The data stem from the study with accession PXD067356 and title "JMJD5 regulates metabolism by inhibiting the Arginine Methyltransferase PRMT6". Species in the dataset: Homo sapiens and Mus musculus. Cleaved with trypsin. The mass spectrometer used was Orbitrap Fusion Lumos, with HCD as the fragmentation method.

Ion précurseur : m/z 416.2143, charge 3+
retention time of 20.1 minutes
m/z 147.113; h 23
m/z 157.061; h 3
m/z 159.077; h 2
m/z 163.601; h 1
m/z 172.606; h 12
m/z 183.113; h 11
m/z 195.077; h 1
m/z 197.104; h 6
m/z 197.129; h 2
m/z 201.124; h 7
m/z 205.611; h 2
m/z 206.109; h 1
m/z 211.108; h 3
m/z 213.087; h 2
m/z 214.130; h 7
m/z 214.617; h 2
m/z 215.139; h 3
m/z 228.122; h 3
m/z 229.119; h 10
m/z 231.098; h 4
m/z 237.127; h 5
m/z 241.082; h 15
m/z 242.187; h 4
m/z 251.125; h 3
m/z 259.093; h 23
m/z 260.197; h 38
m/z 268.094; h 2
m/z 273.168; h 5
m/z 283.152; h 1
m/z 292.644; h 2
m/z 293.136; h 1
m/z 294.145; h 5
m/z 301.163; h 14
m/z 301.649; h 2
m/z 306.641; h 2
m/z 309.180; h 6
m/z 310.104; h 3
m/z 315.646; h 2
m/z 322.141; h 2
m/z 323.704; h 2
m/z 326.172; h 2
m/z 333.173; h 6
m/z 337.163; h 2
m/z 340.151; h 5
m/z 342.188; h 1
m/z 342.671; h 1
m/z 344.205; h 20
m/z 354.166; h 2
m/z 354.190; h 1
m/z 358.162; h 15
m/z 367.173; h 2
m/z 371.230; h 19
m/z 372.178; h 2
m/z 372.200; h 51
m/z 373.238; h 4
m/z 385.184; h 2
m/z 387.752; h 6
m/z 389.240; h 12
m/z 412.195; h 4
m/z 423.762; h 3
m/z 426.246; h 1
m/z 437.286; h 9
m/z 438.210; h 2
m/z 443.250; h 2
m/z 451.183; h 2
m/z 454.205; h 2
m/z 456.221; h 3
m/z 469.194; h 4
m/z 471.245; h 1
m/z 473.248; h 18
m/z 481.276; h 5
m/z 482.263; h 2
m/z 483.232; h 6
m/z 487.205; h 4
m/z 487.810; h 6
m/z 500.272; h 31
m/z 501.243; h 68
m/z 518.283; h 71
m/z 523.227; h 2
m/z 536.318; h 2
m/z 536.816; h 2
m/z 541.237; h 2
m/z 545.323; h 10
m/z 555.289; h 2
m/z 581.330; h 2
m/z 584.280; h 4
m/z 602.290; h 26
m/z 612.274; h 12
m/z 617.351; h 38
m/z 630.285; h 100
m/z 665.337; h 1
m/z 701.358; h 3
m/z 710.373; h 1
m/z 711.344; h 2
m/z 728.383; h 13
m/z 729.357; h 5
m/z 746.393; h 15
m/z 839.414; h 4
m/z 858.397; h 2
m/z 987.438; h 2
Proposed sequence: GRSAEEVEEIK
Estimated confidence: high
Chemical formula: C51H87N15O21 | Precursor mass error: +0.8 ppm | Explained intensity: 81% | Bond coverage: 9 of 10 | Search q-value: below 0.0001 | Precursor neutral mass: 1245.621 Da
Interpreted peaks:
y1: 147.113
SA internal: 159.077
b2-NH3: 197.104
EV-CO internal: 201.124
EV-H2O internal: 211.108
b2: 214.130
EV internal: 229.119
EE-CO internal: 231.098
EE-H2O internal: 241.082
y2-H2O: 242.187
b5++: 251.125
EE internal: 259.093
y2: 260.197
a3: 273.168
b3-H2O: 283.152
b3: 301.163
b6-H2O++: 306.641
y5++: 309.180
b6++: 315.646
EEV-H2O internal: 340.151
a4: 344.205
EEI-H2O internal: 354.166
b4-H2O: 354.190
EEV internal: 358.162
y3-H2O: 371.230
EEI internal: 372.178
b4: 372.200
y3: 389.240
VEEI internal: 471.245
a5: 473.248
b5-H2O: 483.232
EEVE internal: 487.205
y4-H2O: 500.272
b5: 501.243
y4: 518.283
a6: 602.290
b6-H2O: 612.274
y5: 617.351
b6: 630.285
a7: 701.358
b7-H2O: 711.344
y6-H2O: 728.383
b7: 729.357
y6: 746.393
b8: 858.397
b9: 987.438